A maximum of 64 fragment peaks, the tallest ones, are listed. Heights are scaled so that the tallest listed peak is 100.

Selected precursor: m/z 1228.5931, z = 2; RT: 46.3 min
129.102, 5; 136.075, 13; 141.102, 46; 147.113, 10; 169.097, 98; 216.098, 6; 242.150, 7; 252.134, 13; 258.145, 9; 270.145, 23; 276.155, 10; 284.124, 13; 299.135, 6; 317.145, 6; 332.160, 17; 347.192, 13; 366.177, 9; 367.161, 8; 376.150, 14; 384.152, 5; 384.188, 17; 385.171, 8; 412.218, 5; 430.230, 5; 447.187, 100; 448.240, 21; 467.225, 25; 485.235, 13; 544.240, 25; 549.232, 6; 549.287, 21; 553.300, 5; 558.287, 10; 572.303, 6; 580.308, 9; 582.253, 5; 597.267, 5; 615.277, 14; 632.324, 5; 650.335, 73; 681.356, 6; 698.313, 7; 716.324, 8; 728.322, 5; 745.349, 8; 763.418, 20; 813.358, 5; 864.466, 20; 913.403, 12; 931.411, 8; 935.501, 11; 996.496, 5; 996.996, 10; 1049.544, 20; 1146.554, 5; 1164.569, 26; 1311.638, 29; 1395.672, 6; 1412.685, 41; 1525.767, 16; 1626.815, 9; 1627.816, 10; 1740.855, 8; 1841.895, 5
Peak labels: 147.113: y1; 276.155: y2; 347.192: y3; 448.240: y4; 549.287: y5; 650.335: y6; 763.418: y7; 864.466: y8; 935.501: y9; 1049.544: y10; 1164.569: y11; 1311.638: y12; 1412.685: y13; 1525.767: y14; 1626.815: y15; 1740.855: y16; 1841.895: y17; 169.097: b2; 332.160: b3; 447.187: b4; 544.240: b5; 615.277: b6; 716.324: b7; 931.411: b9; 129.102: y1-H2O; 258.145: y2-H2O; 430.230: y4-H2O; 632.324: y6-H2O; 1146.554: y11-H2O; 1395.672: y13-NH3; 996.496: y19-H2O²⁺; 996.996: y19-NH3²⁺; 597.267: b6-H2O; 698.313: b7-H2O; 913.403: b9-H2O; 141.102: a2; 216.098: TN internal; 252.134: PAT-H2O internal; 270.145: PAT internal; 284.124: DPA internal; 299.135: TNT-H2O internal; 317.145: TNT internal; 376.150: YDP internal; 384.188: PATN internal; 385.171: DPAT internal; 485.235: PATNT internal; 136.075: imm(Y); 1627.816: y15 13C
Peptide candidates:
1. [+26.0157]-AAYDPATNTLTFDNATITTTAEK	90%
PTMs: an acetaldehyde adduct on the N-terminus; Precursor mass error: -1.6 ppm; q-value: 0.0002; Neutral mass: 2455.172 Da; Order taken from the database: A1-A2

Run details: The sample originates from Prevotella intermedia ATCC 25611 = DSM 20706. Experimental condition: strain: ATCC 25611; medium: brain-heart infusion and tryptic soy broth with hemin, vitamin K and cysteine; time: 24 h growth. Proteolysis: trypsin. What were the spectra measured on? Orbitrap Fusion Lumos.